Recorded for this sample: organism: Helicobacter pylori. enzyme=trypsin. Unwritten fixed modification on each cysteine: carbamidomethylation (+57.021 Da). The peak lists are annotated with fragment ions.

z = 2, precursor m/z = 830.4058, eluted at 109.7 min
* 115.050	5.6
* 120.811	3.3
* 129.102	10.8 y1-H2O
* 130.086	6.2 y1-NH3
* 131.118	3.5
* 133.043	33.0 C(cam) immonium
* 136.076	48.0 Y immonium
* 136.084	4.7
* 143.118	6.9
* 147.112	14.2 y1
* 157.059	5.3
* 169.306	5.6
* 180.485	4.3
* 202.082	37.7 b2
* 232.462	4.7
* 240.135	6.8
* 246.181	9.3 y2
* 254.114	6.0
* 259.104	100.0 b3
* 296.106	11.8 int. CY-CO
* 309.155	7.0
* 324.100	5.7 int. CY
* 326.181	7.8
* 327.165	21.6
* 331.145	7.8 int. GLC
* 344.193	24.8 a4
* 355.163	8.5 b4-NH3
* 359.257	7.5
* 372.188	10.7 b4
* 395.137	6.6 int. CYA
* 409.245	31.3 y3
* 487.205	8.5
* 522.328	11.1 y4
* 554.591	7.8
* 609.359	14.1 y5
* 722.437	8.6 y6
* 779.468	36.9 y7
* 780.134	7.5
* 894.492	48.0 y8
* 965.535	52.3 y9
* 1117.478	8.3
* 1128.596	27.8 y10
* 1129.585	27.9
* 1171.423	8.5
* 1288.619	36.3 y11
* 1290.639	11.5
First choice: SNGLCYAN(+0.98)GISLYVK, 99%
Modifications: deamidation on N8
Molecular formula: C73H114N18O24S
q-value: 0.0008
Order not shown by the fragments: S1-N2